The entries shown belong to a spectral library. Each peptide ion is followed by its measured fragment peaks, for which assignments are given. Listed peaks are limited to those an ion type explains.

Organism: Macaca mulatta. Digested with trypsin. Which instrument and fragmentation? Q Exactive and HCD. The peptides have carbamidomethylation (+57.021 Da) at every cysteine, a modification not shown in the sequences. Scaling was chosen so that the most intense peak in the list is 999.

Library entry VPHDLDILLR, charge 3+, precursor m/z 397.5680
110.07 : 71 H immonium
175.12 : 322 y1
235.12 : 300 internal PH
253.09 : 111 internal HD
271.18 : 74 y2-NH3
288.20 : 744 y2
339.17 : 68 b6^2
350.14 : 81 internal PHD
401.29 : 999 y3
481.20 : 336 internal HDLD
497.79 : 77 y8^2
514.37 : 288 y4
546.32 : 60 y9^2
578.26 : 243 internal PHDLD
629.40 : 124 y5
677.32 : 370 b6
742.48 : 77 y6
Chance of being right: 0.99

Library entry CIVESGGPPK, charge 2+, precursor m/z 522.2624
129.10 : 69 y1-H2O
130.09 : 19 y1-NH3
133.04 : 105 a1
147.11 : 57 y1
155.08 : 17 internal GP
244.17 : 17 y2
246.13 : 999 a2
274.12 : 216 b2
323.21 : 12 y3-H2O
341.22 : 144 y3
373.19 : 54 b3
398.24 : 33 y4
455.26 : 50 y5
513.26 : 16 parent-H2O^2
542.30 : 164 y6
653.33 : 50 y7-H2O
671.33 : 222 y7
752.39 : 13 y8-H2O
770.40 : 581 y8
Chance of being right: 0.99